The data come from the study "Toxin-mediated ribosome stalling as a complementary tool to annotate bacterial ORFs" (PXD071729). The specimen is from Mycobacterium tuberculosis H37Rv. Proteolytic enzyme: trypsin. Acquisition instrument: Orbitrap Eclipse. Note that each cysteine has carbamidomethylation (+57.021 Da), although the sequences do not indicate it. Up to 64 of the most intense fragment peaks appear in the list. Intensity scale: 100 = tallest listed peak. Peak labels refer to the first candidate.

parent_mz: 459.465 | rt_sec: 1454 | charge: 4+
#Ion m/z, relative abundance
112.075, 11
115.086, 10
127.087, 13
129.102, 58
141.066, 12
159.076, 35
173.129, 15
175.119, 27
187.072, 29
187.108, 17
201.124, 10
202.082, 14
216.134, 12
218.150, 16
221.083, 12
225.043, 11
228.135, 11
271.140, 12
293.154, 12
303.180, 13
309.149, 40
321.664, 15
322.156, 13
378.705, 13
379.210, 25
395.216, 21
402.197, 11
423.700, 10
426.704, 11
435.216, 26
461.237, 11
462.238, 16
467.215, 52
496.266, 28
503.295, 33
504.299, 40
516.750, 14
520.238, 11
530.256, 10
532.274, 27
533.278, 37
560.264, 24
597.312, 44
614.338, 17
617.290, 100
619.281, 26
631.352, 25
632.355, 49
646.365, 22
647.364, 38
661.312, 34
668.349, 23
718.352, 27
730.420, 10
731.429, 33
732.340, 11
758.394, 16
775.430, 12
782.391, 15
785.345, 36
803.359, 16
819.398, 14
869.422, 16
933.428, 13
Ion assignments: y1+ +R (175.119), y2+ +M(ox) (322.156), y4+ +TH (560.264), y5+ +T (661.312), y6+ +A (732.340), y7++ +N (423.700), y8+ +S (933.428), y8++ (467.215), y9++ +V (516.750), b2+ +SK (216.134), b4+ +GE (402.197), b6+ +AG (530.256), b9+ +TGD (803.359), y3-CH4SO+ (395.216), y4-CH4SO+ (496.266), y5-CH4SO+ (597.312), y6-CH4SO+ (668.349), y7-CH4SO+ (782.391), y8-CH4SO+ (869.422), y8-CH4SO++ (435.216), b9-H2O+ (785.345)
Ranked matches:
1) SKGEAGTGDVSNATTHM(ox)R (0.99)
Mods: oxidation on M17
Matched intensity: 32%
Bond coverage: 11 of 17
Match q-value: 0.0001
Protein match: Pyridoxal 5'-phosphate synthase subunit PdxS (pdxS, P9WII9)
Protein positions: 153-170
Protein's organism: Mycobacterium tuberculosis
Measured neutral mass: 1833.831 Da